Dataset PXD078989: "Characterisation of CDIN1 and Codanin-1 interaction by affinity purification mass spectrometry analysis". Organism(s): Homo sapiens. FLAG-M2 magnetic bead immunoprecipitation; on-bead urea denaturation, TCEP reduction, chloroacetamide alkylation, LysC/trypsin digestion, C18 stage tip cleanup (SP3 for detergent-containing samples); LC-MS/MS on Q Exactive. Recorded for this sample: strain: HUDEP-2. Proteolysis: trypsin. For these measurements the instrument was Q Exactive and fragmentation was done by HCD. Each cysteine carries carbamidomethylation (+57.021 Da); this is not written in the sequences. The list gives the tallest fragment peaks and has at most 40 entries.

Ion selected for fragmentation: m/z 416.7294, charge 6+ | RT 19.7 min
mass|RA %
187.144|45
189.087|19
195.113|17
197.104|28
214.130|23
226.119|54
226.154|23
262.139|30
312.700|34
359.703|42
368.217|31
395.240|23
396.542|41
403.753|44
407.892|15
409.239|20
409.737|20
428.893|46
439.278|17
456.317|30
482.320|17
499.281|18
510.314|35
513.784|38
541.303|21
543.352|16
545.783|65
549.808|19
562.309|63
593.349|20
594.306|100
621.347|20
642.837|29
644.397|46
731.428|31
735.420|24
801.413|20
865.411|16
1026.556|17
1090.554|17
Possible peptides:
1. GRPKAPQVYTIPPPKEQM(+15.99)AKDK | 0.99
PTMs: oxidation on M18
Formula: C111H183N31O32S
Mass error: -1.5 ppm
Intensity explained: 70%
Backbone bonds with an ion: 11 of 21
Observed mass: 2494.333 Da
Identified fragments:
* 262.139 = y2
* 865.411 = y7
* 1090.554 = y9
* 545.783 = y9^2
* 594.306 = y10^2
* 396.542 = y10^3
* 642.837 = y11^2
* 428.893 = y11^3
* 214.130 = b2
* 439.278 = b4
* 510.314 = b5
* 735.420 = b7
* 368.217 = b7^2
* 499.281 = b9^2
* 549.808 = b10^2
* 801.413 = y7-CH4SO
* 1026.556 = y9-CH4SO
* 513.784 = y9-CH4SO^2
* 562.309 = y10-CH4SO^2
* 197.104 = b2-NH3
* 359.703 = b7-NH3^2
* 409.239 = b8-NH3^2
* 482.320 = a5
* 195.113 = internal PP
* 226.119 = internal PQ
* 226.154 = internal PK
* 409.737 = b8-NH3^2 isotope